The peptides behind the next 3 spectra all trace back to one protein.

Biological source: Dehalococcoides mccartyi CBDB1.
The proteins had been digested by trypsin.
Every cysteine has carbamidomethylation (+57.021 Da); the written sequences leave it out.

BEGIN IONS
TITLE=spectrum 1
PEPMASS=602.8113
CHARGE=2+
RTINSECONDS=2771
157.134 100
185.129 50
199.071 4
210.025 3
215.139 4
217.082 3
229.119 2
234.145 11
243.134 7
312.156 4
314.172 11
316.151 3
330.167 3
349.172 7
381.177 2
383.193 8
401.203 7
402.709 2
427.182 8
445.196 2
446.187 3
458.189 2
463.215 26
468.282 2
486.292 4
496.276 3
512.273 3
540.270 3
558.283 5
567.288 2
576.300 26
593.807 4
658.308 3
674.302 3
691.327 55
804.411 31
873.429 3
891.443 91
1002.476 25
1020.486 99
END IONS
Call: ALESLDINDSK (0.90)
Ion assignments:
| m/z | ion |
|---|---|
| 157.134 | a2 |
| 185.129 | b2 |
| 199.071 | internal-ES-H2O |
| 215.139 | internal-LE-CO |
| 217.082 | internal-ES |
| 229.119 | internal-LD |
| 234.145 | y2 |
| 243.134 | internal-LE |
| 312.156 | internal-LES-H2O |
| 314.172 | b3 |
| 316.151 | internal-SLD |
| 330.167 | internal-LES |
| 349.172 | y3 |
| 383.193 | b4-H2O |
| 401.203 | b4 |
| 402.709 | y7++ |
| 445.196 | internal-ESLD |
| 446.187 | y4-NH3 |
| 458.189 | internal-DIND |
| 463.215 | y4 |
| 496.276 | b5-H2O |
| 567.288 | y10++ |
| 576.300 | y5 |
| 593.807 | prec-H2O++ |
| 674.302 | y6-NH3 |
| 691.327 | y6 |
| 804.411 | y7 |
| 873.429 | y8-H2O |
| 891.443 | y8 |
| 1002.476 | y9-H2O |
| 1020.486 | y9 |

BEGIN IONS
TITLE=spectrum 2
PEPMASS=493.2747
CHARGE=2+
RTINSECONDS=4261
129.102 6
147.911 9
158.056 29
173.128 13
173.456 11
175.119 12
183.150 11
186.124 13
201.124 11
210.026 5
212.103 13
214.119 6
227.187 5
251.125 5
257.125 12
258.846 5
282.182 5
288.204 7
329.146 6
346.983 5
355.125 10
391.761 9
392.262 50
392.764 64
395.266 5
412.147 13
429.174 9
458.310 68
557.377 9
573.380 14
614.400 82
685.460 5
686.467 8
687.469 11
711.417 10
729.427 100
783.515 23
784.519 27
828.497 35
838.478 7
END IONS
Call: (+43.01)-NVDGVGLLR (0.85)
Ion assignments:
| m/z | ion |
|---|---|
| 158.056 | b1 |
| 175.119 | y1 |
| 214.119 | internal-GVG |
| 257.125 | b2 |
| 288.204 | y2 |
| 329.146 | internal-DGVG |
| 355.125 | b3-NH3 |
| 412.147 | b4-NH3 |
| 429.174 | b4 |
| 458.310 | y4 |
| 557.377 | y5 |
| 614.400 | y6 |
| 711.417 | y7-H2O |
| 729.427 | y7 |
| 828.497 | y8 |

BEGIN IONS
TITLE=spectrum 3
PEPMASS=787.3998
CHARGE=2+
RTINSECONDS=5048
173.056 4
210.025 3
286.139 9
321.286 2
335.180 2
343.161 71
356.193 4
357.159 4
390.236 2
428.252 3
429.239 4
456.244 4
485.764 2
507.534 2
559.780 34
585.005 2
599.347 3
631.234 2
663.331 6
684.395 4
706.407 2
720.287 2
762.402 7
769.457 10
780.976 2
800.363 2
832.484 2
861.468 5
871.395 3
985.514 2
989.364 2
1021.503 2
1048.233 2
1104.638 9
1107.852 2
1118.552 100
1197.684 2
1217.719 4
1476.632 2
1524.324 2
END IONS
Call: (+43.01)-ELGIPCVVGTGEATK (0.90)
Ion assignments:
| m/z | ion |
|---|---|
| 173.056 | b1 |
| 286.139 | b2 |
| 343.161 | b3 |
| 357.159 | internal-PCV |
| 428.252 | a4 |
| 456.244 | b4 |
| 559.780 | y11++ |
| 663.331 | y7 |
| 762.402 | y8 |
| 861.468 | y9 |
| 1021.503 | y10 |
| 1118.552 | y11 |

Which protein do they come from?
Phosphoenolpyruvate synthase (ppsA, A0A916KM13).

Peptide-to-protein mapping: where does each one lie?
ALESLDINDSK (66-76), ELGIPCVVGTGEATK (412-426), NVDGVGLLR (488-496).

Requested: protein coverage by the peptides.
5% (35 of 758 residues).